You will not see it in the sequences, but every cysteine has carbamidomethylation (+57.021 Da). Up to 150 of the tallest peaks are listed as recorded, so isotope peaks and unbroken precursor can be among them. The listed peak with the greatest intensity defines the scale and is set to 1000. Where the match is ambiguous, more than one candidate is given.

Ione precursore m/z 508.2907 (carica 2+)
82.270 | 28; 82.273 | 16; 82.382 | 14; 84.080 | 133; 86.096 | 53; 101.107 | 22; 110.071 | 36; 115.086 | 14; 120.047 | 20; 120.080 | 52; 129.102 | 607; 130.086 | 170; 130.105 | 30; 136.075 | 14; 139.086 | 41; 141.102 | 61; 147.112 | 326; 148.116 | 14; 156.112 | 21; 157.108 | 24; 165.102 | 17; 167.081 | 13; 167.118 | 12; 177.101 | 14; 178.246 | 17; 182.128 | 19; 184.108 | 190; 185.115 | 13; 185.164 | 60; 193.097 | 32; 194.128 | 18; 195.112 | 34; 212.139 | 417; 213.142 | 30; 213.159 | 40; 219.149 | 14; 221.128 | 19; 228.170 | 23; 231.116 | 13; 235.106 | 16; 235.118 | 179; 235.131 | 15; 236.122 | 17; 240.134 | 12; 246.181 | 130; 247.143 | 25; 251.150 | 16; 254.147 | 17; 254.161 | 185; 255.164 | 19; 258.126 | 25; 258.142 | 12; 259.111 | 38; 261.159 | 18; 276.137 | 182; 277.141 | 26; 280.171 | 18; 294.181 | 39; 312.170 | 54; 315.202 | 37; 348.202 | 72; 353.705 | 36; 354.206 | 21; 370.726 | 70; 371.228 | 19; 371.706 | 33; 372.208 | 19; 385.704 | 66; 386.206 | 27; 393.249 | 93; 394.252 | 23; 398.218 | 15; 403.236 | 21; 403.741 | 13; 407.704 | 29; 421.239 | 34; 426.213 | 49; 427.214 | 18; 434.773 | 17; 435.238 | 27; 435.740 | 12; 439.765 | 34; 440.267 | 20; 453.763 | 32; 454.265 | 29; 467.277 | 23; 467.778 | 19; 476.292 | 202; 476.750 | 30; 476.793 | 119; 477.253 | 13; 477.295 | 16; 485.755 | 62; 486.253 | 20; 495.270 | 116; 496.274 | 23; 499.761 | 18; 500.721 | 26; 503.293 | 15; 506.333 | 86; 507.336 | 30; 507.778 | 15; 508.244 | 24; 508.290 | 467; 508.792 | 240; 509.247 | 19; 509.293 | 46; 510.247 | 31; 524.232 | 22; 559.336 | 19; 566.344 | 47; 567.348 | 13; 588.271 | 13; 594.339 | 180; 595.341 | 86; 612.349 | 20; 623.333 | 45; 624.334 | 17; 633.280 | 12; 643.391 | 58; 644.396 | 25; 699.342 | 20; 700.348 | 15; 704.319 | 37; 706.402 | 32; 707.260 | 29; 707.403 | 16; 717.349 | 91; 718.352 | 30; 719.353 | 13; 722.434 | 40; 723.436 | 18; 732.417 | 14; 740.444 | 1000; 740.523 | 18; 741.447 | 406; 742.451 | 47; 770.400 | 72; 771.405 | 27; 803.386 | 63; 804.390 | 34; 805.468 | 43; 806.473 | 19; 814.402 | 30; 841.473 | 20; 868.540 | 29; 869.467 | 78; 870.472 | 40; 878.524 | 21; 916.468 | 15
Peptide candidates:
1. M(ox)KPHLFVK (confidence 99%)
Modified residues: oxidation on M1
Molecular formula: C48H78N12O10S
Theoretical neutral mass: 1014.5685 Da
Share of listed intensity explained: 74%
Cleavages seen: 7 of 7
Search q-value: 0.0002
Ions assigned: 147.112 = y1, 246.181 = y2, 393.249 = y3, 506.333 = y4, 643.391 = y5, 740.444 = y6, 370.726 = y6²⁺, 868.540 = y7, 434.773 = y7²⁺, 276.137 = b2, 510.247 = b4, 623.333 = b5, 312.170 = b5²⁺, 770.400 = b6, 385.704 = b6²⁺, 869.467 = b7, 435.238 = b7²⁺, 129.102 = y1-H2O, 130.086 = y1-NH3, 228.170 = y2-H2O, 212.139 = b2-CH4SO, 258.126 = b2-H2O, 259.111 = b2-NH3, 559.336 = b5-CH4SO, 706.402 = b6-CH4SO, 805.468 = b7-CH4SO, 120.047 = a1, 595.341 = a5, 841.473 = a7, 476.292 = precursor-CH4SO²⁺, 508.290 = precursor²⁺, 219.149 = int FV-CO, 235.118 = int PH, 247.143 = int FV, 251.150 = int HL, 261.159 = int LF, 348.202 = int PHL, 398.218 = int HLF, 495.270 = int PHLF, 594.339 = int PHLFV, 84.080 = Imm-K-NH3, 86.096 = Imm-L/I, 101.107 = Imm-K, 110.071 = Imm-H, 120.080 = Imm-F, 130.105 = y1-H2O M+1, 148.116 = y1 M+1, 213.142 = b2-CH4SO M+1, 236.122 = int PH M+1, 277.141 = b2 M+1, 371.228 = y6²⁺ M+1, 386.206 = b6²⁺ M+1, 394.252 = y3 M+1, 435.740 = b7²⁺ M+1, 476.793 = precursor-CH4SO²⁺ M+1, 477.295 = precursor-CH4SO²⁺ M+2, 496.274 = int PHLF M+1, 507.336 = y4 M+1, 508.792 = precursor²⁺ M+1, 509.293 = precursor²⁺ M+2, 624.334 = b5 M+1, 644.396 = y5 M+1, 707.403 = b6-CH4SO M+1, 741.447 = y6 M+1, 742.451 = y6 M+2, 771.405 = b6 M+1, 806.473 = b7-CH4SO M+1, 870.472 = b7 M+1

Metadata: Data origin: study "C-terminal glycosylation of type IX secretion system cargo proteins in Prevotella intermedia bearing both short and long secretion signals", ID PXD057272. Species sampled: Prevotella intermedia ATCC 25611 = DSM 20706. Anaerobic culture 24 h; membrane, vesicle and culture fluid fractions; partial TFMS deglycosylation; SDS-PAGE into 12 gel segments, in-gel trypsin digestion; nanoLC-MS/MS on Orbitrap Fusion Lumos with FAIMS (-25/-45 V), HCD and targeted CID. Proteins were digested with trypsin. The instrument was Orbitrap Fusion Lumos, and the fragmentation method was HCD.